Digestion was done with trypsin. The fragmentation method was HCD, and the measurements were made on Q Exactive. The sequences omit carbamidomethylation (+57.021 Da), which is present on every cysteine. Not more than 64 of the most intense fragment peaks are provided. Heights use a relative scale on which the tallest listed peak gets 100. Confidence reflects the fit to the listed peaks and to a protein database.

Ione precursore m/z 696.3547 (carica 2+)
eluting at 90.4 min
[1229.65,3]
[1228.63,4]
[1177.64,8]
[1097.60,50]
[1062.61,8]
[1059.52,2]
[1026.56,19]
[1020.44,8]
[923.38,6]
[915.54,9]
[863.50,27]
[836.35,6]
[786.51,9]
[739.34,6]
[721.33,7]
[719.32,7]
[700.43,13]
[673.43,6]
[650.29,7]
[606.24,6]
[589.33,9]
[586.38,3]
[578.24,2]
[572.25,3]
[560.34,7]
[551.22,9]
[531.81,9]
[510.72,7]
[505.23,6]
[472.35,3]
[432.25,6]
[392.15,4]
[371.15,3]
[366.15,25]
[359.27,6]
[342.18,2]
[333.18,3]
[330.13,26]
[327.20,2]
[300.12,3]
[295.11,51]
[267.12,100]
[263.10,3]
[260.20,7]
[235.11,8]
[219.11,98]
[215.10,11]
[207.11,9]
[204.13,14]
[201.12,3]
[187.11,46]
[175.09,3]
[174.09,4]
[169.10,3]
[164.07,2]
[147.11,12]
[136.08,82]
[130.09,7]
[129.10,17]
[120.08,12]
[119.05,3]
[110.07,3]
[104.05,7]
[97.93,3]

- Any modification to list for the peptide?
  Nope.

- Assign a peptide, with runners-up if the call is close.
  YMAYYNNLVLK
Confidence: confident, 99%
Other possibilities: none

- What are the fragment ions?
  104.05 is immonium M, 129.10 is y1-H2O, 130.09 is y1-NH3, 136.08 is immonium Y, 147.11 is y1, 207.11 is internal AY-CO, 235.11 is internal AY, 260.20 is y2, 267.12 is a2, 295.11 is b2, 327.20 is internal NLV, 342.18 is internal NNL, 359.27 is y3, 366.15 is b3, 472.35 is y4, 700.43 is y6, 863.50 is y7, 1026.56 is y8, 1097.60 is y9

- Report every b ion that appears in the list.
  b2 and b3.

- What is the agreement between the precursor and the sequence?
  A theoretical m/z of 696.3550 puts the error at -0.5 ppm.

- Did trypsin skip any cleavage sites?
  None.